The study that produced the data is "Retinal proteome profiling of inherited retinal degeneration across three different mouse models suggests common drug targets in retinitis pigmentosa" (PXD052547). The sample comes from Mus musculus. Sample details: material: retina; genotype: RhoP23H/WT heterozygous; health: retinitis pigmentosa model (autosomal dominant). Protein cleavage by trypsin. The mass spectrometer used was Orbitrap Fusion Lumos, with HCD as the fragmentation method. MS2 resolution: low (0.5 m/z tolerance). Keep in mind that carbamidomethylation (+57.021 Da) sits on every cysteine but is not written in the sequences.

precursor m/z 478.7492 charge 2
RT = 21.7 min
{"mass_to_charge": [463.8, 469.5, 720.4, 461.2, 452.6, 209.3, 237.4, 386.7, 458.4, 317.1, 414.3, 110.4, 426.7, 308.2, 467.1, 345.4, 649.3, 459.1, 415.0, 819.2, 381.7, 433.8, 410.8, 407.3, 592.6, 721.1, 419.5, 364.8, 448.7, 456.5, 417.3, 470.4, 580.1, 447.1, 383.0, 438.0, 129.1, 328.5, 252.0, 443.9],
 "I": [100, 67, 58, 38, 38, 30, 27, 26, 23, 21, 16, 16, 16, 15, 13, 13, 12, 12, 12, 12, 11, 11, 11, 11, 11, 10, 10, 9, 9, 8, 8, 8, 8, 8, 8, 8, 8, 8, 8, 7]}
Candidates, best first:
1. HVAGSTQTR | near certain, 99%
Theoretical neutral mass: 955.4835 Da
Mass error: +0.3 ppm
Protein: Protein Aster-B (Gramd1b, Q80TI0)
Position in protein: 597-605
Order taken from the database: H1-V2, G4-R9
Peak identities:
649.3 y(6)
720.4 y(7) +A
308.2 b(3) +HVA
209.3 a(2)
469.5 precursor-H2O²⁺